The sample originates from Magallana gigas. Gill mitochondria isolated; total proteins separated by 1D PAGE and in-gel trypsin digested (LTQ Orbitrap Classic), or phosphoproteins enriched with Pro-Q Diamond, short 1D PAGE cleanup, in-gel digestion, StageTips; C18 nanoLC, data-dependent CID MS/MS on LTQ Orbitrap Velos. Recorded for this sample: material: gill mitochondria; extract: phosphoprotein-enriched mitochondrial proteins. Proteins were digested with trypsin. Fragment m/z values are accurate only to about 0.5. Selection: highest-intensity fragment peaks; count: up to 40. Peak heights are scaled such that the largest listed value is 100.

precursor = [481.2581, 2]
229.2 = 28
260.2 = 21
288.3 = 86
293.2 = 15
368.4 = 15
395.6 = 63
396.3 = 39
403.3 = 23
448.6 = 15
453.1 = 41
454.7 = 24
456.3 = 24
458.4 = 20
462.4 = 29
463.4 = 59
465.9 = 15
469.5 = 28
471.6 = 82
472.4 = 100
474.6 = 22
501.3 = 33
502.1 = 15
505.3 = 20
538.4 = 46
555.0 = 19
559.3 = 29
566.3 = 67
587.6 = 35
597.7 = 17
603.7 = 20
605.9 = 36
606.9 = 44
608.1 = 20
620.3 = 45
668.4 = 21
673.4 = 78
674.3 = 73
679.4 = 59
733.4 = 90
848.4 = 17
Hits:
  GPQLYDIR (prob. 99%)
PTMs: none
Chemical formula: C43H68N12O13
Calculated monoisotopic mass: 960.5029 Da
Precursor mass error: -1.3 ppm
Explained intensity: 29%
Bond coverage: 5 of 7
Precursor neutral mass: 960.502 Da
Peak annotations: 288.3: y2 | 396.3: b4 | 403.3: y3 | 453.1: y7^2+ | 472.4: precursor-18^2+ | 559.3: b5 | 566.3: y4 | 679.4: y5